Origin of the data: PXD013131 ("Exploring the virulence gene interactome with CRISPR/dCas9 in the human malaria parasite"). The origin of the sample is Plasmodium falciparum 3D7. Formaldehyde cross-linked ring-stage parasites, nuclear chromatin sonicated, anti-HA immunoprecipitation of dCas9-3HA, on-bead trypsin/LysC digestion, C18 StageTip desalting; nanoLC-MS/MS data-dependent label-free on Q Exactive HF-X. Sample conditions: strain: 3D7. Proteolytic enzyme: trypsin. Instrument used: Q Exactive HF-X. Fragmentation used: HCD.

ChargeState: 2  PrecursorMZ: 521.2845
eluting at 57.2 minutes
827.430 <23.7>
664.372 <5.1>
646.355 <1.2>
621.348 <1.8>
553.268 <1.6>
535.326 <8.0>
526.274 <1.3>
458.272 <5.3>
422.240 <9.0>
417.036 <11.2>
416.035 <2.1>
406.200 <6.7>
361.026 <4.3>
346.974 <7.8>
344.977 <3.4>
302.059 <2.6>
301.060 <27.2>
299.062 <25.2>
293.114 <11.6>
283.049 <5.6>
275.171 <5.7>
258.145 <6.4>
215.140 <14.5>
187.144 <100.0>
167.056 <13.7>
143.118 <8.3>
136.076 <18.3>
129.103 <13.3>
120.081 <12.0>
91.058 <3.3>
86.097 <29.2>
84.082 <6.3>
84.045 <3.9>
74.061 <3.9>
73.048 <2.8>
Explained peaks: 275.171 -> y2; 422.240 -> y3; 535.326 -> y4; 664.372 -> y5; 827.430 -> y6; 215.140 -> b2; 129.103 -> y1-H2O; 258.145 -> y2-NH3; 646.355 -> y5-H2O; 74.061 -> a1; 187.144 -> a2; 293.114 -> internal-YE; 406.200 -> internal-IYE; 553.268 -> internal-YEIF; 84.045 -> immonium E-H2O; 84.082 -> immonium K-NH3; 86.097 -> immonium L/I; 120.081 -> immonium F; 136.076 -> immonium Y
Likeliest peptide: TIYEIFQK
P(correct): 0.99
Could also be: none in contention
Modifications: none | Chemical formula: C50H76N10O14 | Calculated mass: 1040.5542 Da | Error: +0.2 ppm | Explained intensity: 69% | Bond coverage: 5 of 7 | Protein: Serine/threonine protein phosphatase UIS2, putative (PF3D7_1464600, Q8IKJ1) | Species: Plasmodium falciparum | Measured neutral mass: 1040.554 Da